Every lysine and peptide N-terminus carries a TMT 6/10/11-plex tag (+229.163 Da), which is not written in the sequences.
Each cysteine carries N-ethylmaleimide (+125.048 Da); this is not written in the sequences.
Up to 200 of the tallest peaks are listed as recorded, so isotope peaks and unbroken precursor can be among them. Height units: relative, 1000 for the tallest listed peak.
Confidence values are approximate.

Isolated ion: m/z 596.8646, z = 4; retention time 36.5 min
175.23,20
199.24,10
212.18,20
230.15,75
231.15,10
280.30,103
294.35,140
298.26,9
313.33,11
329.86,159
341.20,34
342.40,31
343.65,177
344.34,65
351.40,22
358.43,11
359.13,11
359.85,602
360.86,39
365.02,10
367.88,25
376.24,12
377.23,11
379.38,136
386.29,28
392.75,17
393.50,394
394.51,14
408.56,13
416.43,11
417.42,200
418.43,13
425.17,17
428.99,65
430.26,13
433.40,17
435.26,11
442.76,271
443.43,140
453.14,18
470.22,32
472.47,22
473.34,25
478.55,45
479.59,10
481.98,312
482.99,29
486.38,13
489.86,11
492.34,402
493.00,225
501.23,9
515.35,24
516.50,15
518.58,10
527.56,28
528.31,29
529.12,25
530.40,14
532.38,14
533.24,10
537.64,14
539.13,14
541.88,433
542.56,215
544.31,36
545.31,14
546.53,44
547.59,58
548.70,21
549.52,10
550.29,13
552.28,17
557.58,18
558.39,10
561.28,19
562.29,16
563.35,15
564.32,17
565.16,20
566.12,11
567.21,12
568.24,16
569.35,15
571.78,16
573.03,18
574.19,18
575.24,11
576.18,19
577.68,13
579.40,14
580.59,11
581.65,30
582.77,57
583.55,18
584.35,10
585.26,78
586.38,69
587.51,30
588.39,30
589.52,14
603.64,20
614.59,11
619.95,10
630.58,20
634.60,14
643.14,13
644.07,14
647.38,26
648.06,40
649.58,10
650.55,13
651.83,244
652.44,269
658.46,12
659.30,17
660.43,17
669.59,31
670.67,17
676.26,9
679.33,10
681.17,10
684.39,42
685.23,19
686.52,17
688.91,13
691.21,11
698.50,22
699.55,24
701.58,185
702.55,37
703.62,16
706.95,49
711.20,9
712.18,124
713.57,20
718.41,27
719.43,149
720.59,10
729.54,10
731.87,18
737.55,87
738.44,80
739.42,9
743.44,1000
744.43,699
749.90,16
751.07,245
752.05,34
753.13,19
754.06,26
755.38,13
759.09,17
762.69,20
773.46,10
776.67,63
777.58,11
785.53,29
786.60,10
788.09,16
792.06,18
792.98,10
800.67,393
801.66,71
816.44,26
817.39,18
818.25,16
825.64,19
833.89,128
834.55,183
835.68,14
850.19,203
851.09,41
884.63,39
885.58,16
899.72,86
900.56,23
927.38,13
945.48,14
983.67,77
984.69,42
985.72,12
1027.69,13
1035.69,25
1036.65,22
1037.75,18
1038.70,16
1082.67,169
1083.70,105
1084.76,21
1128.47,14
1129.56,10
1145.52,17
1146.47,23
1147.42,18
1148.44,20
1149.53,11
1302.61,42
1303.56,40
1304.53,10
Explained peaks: y3 +WKR 718.41, y3^2+ 359.85, y4^2+ +D 417.42, y5^2+ +E 481.98, y8 +PNE 1302.61, y8^2+ 651.83, y9^2+ +V 701.58, y10^2+ +V 751.07, y11^2+ +V 800.67, y12^2+ +V 850.19, y13^2+ +V 899.72, b1^2+ +K 294.35, b2^2+ +V 343.65, b3 +V 785.53, b3^2+ 393.50, b4 +V 884.63, b4^2+ 442.76, b5 +V 983.67, b5^2+ 492.34, b6 +V 1082.67, b6^2+ 541.88, b9^2+ +PNE 712.18, b10^2+ +E 776.67, b11^2+ +D 833.89, b13^3+ +WK 737.55, y2-17 515.35, y4-17 816.44, b3 isotope 786.60, b4 isotope 885.58, b5 isotope 984.69, b6 isotope 1083.70, y8 isotope 1303.56
Best candidate: KVVVVVPNEEDWKR - near certain, 99%
Chemical formula: C101[13C]12H185N24[15N]3O28
Error: +4.1 ppm
Cleavages seen: 10 of 13
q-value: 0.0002
Source protein: Heterogeneous nuclear ribonucleoprotein U-like protein 2 (Hnrnpul2, Q00PI9)
Measured neutral mass: 2383.429 Da
Order not fixed by the main ion series: P7-E9, W12-K13

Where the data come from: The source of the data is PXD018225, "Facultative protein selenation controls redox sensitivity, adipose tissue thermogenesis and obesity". Biological source: Mus musculus. The digesting enzyme was trypsin. Spectra were acquired by CID fragmentation; the instrument was LTQ Orbitrap Velos. Fragment tolerance: 0.5 m/z.